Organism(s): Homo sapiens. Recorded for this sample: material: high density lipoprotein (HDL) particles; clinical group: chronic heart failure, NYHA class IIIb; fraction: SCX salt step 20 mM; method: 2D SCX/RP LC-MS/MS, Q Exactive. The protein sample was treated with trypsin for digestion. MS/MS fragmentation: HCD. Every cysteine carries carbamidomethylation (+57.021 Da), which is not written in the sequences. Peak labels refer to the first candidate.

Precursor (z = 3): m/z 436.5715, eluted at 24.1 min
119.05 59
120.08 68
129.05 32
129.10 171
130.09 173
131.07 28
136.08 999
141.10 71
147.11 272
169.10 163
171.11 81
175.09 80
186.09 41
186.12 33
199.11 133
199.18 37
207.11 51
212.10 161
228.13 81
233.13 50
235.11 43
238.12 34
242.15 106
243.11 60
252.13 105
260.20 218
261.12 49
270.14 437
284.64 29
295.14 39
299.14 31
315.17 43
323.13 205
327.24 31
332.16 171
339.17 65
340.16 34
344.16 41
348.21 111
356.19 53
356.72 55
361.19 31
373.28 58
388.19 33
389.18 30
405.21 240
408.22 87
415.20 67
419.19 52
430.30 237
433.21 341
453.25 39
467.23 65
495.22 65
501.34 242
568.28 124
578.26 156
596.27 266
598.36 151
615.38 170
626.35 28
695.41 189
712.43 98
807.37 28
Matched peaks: 147.11 = y1 +K; 260.20 = y2 +I; 373.28 = y3 +L; 430.30 = y4 +G; 501.34 = y5 +A; 615.38 = y6 +N; 712.43 = y7 +P; 356.72 = y7²⁺; 199.11 = b2 +TP; 270.14 = b3 +A; 433.21 = b4 +Y; 596.27 = b5 +Y; 807.37 = b7 +PN; 129.10 = y1-H2O; 130.09 = y1-NH3; 598.36 = y6-NH3; 695.41 = y7-NH3; 348.21 = y7-NH3²⁺; 252.13 = b3-H2O; 415.20 = b4-H2O; 578.26 = b5-H2O; 171.11 = a2; 242.15 = a3; 405.21 = a4; 568.28 = a5; 141.10 = int(PA-CO); 169.10 = int(PA); 186.09 = int(NA); 207.11 = int(AY-CO); 212.10 = int(PN); 233.13 = int(YP-CO); 235.11 = int(AY); 243.11 = int(NAG); 261.12 = int(YP); 332.16 = int(PAY); 340.16 = int(PNAG); 356.19 = int(NAGL); 453.25 = int(PNAGL); 495.22 = int(PAYY); 136.08 = Y immonium
Candidate: TPAYYPNAGLIK
Reliability: near certain
Other candidates: none found
Elemental formula: C62H94N14O17
Calculated monoisotopic mass: 1306.6921 Da
Error: +0.4 ppm
Intensity explained: 83%
Source protein: Apolipoprotein(a) (LPA, P08519)
Protein positions: 975-986